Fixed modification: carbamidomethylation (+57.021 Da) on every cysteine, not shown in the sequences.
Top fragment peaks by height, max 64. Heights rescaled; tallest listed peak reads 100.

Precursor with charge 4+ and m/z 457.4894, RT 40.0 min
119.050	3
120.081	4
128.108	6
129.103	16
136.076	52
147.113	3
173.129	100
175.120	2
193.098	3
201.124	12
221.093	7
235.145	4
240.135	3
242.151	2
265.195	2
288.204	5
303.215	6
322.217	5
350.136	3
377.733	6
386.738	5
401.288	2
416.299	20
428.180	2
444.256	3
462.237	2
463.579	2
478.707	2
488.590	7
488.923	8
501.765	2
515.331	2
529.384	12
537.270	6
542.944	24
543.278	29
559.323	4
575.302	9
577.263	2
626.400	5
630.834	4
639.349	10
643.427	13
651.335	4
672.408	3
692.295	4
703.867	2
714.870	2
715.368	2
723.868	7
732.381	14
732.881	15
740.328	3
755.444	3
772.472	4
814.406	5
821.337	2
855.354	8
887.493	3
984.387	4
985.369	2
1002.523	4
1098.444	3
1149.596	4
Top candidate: SIYGEKFDDENLIRK (prob. 0.99)
Mods: none
Matched intensity: 82%
Backbone bonds with an ion: 13 of 14
Precursor neutral mass: 1825.928 Da
Order not fixed by the main ion series: S1-I2
Ions assigned: 147.113 (y1), 303.215 (y2), 416.299 (y3), 529.384 (y4), 265.195 (y4^2), 643.427 (y5), 322.217 (y5^2), 772.472 (y6), 386.738 (y6^2), 887.493 (y7), 444.256 (y7^2), 1002.523 (y8), 501.765 (y8^2), 1149.596 (y9), 575.302 (y9^2), 639.349 (y10^2), 703.867 (y11^2), 732.381 (y12^2), 488.590 (y12^3), 542.944 (y13^3), 201.124 (b2), 129.103 (y1-18), 626.400 (y5-17), 755.444 (y6-17), 377.733 (y6-18^2), 630.834 (y10-17^2), 723.868 (y12-17^2), 173.129 (a2), 193.098 (int. YG-28), 221.093 (int. YG), 350.136 (int. YGE), 462.237 (int. GEKF), 120.081 (immonium F), 136.076 (immonium Y), 488.923 (y12^3+i), 543.278 (y13^3+i), 732.881 (y12^2+i)

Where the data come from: The sample under study is from Homo sapiens. Protein cleavage by trypsin. Ions fragmented via HCD.